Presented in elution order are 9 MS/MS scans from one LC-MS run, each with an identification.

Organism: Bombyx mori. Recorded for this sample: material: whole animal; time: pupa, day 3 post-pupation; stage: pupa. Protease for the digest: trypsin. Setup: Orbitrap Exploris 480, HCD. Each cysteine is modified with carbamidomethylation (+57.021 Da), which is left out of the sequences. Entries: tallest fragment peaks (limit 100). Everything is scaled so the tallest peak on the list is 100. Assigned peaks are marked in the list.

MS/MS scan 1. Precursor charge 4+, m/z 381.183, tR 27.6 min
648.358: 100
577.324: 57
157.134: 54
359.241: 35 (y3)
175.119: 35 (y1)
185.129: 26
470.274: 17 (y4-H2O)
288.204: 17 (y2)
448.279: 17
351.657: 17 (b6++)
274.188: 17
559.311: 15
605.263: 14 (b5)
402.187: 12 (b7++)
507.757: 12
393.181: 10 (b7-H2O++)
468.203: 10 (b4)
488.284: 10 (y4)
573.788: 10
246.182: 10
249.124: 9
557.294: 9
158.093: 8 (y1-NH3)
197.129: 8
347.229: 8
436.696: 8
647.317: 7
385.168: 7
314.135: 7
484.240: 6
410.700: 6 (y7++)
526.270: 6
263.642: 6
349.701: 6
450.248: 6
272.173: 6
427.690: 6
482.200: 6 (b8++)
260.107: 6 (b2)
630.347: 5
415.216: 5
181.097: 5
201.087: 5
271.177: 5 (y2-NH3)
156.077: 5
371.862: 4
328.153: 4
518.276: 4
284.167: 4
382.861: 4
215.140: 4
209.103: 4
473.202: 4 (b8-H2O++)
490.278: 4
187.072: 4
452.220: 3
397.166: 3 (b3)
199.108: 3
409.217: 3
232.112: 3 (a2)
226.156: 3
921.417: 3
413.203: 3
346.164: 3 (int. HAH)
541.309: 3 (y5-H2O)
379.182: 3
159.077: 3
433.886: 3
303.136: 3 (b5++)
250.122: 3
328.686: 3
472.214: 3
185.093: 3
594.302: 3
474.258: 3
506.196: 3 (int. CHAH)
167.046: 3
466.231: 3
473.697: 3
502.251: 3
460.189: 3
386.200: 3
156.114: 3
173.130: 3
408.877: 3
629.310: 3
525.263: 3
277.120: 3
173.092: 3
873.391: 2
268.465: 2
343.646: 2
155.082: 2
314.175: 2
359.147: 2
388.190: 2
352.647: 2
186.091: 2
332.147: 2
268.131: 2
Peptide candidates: {"VCHAHPTCAEALR": "99%"}
Measured neutral mass: 1520.703 Da
Probable second peptide in the scan: LAETTVK (2+, m/z 381.22): b2 = 185.129, y2 = 246.182, y3 = 347.229, b4 = 415.216, y4 = 448.279, y5 = 577.324, y6 = 648.358

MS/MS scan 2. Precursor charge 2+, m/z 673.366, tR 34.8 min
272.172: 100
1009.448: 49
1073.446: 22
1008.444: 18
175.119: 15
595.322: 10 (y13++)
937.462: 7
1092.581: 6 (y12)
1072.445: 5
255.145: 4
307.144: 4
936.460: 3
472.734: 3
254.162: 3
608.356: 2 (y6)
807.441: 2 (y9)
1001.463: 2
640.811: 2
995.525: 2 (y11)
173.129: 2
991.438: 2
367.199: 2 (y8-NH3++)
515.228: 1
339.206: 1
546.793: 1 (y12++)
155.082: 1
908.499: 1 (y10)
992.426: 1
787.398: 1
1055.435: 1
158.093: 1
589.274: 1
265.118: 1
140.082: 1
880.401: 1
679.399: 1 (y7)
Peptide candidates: {"VGPPSTGAAPAGHVK": "90%"}
Measured neutral mass: 1344.717 Da

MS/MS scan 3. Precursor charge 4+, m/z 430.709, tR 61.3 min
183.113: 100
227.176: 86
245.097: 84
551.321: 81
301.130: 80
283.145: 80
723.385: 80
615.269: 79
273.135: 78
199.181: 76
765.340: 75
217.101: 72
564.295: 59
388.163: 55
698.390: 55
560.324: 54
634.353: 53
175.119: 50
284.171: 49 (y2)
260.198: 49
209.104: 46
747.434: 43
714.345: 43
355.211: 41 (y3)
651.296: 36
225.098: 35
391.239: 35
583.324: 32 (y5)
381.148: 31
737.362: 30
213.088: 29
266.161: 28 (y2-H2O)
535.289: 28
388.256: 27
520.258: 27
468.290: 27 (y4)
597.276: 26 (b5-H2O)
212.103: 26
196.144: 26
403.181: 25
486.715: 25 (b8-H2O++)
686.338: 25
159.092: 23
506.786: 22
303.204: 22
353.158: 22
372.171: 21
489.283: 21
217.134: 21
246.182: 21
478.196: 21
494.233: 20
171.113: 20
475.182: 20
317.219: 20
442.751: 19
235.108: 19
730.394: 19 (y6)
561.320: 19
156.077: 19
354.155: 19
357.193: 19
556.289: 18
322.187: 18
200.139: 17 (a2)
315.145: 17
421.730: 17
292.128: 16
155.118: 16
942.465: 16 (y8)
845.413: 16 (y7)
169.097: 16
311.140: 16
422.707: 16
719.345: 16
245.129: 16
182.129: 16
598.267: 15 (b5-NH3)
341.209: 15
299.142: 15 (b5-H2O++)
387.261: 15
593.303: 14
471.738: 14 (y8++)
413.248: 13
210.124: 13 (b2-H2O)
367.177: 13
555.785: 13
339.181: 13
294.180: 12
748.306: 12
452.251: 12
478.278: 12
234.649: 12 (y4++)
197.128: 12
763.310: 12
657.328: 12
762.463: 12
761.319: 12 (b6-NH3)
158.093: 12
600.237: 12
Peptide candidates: {"QVYSHYPDFDLAHK": "90%"}
Measured neutral mass: 1718.807 Da

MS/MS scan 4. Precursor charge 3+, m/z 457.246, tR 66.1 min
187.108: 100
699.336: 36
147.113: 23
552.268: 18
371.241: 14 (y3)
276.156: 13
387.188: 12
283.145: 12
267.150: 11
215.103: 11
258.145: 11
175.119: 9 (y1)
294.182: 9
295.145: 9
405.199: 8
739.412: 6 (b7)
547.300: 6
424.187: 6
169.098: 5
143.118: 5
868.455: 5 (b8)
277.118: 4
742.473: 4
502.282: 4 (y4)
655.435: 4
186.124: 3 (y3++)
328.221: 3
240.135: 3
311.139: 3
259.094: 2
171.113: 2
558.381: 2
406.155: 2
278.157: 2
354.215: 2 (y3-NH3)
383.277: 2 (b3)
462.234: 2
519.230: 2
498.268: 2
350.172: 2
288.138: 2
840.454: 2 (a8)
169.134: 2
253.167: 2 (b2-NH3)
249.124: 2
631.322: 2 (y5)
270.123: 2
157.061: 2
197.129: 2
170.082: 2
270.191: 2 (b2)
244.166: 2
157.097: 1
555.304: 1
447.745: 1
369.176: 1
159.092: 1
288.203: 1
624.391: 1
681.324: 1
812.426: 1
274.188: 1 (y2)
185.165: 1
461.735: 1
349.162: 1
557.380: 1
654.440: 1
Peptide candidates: {"IRLPSGDEMPVR": "90%"}
Measured neutral mass: 1368.716 Da

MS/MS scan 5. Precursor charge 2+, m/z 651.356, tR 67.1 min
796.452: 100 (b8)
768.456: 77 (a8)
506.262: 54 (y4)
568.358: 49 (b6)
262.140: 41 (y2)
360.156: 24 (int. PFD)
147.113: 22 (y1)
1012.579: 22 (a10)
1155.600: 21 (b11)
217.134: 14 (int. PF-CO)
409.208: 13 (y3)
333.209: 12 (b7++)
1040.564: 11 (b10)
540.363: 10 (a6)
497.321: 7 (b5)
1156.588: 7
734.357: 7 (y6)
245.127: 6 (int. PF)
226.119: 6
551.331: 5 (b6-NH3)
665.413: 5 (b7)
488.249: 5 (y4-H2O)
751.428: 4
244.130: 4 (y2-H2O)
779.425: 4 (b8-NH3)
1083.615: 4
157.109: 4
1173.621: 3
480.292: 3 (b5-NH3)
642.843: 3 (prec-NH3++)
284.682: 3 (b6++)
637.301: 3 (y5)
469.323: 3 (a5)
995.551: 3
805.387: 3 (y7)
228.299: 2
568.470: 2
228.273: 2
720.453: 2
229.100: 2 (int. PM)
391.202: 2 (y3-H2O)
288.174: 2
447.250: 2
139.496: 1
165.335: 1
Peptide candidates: {"RVLGAAPMPFDK": "99%"}
Measured neutral mass: 1300.697 Da

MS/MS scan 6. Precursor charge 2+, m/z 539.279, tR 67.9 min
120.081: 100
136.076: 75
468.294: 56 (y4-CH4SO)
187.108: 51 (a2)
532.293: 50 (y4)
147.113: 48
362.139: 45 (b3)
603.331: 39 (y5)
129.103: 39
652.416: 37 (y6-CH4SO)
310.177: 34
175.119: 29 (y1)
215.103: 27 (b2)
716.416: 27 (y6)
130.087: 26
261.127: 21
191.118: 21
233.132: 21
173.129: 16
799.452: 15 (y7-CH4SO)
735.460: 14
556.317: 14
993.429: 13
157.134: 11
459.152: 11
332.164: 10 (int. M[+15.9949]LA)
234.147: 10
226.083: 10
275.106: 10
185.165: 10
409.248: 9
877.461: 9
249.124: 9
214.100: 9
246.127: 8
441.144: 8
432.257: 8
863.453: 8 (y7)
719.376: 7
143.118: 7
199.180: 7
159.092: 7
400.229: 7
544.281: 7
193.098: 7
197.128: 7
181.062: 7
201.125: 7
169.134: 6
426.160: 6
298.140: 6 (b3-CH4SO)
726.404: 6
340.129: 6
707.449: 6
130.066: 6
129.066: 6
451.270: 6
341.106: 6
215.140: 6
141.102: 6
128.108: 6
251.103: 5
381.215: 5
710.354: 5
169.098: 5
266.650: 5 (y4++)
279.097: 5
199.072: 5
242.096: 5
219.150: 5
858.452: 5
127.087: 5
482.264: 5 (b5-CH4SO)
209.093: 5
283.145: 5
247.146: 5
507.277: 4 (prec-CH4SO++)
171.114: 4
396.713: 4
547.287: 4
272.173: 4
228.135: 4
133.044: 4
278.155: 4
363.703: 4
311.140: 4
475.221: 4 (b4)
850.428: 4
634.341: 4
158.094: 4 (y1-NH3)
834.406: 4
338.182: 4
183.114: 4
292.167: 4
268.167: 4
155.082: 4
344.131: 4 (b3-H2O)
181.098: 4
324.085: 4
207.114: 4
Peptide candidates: {"DVM[+15.9949]LAPLM[+15.9949]R": "95%"}
Measured neutral mass: 1076.543 Da

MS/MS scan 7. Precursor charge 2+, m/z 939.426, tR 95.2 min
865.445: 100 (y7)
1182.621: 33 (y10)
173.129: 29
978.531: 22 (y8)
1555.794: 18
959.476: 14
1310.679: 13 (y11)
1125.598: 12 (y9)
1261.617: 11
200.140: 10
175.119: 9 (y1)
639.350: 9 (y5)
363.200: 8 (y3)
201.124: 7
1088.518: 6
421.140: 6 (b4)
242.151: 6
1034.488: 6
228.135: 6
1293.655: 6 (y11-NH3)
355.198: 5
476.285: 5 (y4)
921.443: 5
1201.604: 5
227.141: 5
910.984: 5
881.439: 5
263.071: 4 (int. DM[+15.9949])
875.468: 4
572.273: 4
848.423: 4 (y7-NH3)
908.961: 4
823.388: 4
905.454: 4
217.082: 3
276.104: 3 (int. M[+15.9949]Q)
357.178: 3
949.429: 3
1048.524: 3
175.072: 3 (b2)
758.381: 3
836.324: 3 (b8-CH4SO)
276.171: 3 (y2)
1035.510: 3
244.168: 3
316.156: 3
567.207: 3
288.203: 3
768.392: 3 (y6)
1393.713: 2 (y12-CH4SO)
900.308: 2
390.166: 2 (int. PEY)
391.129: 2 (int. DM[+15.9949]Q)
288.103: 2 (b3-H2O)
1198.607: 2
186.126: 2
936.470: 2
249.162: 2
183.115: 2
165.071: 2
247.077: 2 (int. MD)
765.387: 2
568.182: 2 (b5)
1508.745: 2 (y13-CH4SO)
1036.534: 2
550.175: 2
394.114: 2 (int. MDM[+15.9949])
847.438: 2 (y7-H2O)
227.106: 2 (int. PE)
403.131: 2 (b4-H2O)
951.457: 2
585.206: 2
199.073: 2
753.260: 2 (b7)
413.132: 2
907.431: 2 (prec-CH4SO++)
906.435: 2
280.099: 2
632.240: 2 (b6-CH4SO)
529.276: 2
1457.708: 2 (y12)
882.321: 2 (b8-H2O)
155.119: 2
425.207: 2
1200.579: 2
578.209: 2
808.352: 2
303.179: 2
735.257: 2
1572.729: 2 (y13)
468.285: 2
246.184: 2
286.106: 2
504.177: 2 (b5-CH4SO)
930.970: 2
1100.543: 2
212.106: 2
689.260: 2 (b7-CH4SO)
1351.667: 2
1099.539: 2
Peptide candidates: {"SSMDM[+15.9949]QGFIPEYLSTR": "99%"}
Measured neutral mass: 1876.837 Da
Probable second peptide in the scan: TVDTSEMVM[+15.9949]MKDDLTYLDSDM[+15.9949]LVK (3+, m/z 938.09): b2 = 201.124, y2 = 246.184, y7 = 823.388, y8 = 936.470, y9 = 1099.539, y10 = 1200.579

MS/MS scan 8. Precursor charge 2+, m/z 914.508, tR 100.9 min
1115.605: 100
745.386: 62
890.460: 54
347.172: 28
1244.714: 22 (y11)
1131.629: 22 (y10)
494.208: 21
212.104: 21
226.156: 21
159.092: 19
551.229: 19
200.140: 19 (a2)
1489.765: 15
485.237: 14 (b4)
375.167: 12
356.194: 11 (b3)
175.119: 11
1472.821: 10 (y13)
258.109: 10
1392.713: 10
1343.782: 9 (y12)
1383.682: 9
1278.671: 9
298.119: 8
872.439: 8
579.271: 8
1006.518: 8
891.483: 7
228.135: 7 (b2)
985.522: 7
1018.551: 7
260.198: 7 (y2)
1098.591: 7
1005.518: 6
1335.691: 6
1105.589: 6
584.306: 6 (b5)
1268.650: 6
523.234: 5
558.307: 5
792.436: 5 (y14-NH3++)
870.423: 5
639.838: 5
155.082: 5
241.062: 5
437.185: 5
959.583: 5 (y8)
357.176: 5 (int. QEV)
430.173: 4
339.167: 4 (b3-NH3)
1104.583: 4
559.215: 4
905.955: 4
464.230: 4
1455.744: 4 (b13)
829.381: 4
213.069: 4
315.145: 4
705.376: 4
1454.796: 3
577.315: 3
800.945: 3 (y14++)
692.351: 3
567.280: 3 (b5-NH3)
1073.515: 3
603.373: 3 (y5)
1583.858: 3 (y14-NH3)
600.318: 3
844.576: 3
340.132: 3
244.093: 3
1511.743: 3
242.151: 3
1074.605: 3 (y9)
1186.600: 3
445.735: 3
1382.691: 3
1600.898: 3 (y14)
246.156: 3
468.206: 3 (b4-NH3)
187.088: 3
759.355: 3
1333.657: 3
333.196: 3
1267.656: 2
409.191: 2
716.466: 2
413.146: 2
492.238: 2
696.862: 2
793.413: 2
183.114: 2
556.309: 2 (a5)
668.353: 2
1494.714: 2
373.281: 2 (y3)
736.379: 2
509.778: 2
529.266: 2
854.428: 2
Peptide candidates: {"NLQEVLGDDKLTEILK": "99%"}
Measured neutral mass: 1827.001 Da

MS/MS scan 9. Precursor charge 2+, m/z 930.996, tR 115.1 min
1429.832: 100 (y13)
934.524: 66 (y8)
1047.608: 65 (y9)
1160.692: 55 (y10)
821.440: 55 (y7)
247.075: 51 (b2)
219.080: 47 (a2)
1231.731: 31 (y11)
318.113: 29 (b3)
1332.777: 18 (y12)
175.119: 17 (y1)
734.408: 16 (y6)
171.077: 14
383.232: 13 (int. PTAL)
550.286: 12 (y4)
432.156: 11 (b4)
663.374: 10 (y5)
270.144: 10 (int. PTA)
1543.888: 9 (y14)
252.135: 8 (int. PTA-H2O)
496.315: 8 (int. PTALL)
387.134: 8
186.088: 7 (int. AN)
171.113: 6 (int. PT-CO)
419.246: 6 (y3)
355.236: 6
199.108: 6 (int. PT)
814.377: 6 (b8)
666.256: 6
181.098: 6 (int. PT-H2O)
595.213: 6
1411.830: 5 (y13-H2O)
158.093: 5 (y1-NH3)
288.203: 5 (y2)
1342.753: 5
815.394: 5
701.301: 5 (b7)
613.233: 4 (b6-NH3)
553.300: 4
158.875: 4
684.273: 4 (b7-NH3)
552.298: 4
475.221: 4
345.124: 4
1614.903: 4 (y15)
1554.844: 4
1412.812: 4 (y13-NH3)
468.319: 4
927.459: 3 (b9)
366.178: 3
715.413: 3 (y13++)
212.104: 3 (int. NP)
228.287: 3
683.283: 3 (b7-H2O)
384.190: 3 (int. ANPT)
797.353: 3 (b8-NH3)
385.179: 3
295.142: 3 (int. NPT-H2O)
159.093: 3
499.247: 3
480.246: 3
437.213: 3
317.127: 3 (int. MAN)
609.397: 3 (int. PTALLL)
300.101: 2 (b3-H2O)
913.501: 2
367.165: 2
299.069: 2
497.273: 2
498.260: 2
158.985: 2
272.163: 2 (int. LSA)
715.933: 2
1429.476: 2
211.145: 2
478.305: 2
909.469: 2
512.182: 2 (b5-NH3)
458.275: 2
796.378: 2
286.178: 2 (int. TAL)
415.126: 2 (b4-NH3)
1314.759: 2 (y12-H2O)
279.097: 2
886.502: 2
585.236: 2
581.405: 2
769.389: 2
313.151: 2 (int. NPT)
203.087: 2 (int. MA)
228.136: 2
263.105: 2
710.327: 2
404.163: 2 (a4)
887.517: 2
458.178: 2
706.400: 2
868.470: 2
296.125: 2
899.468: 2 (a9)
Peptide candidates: {"DMANPTALLLSAIMMLR": "99%"}
Measured neutral mass: 1859.977 Da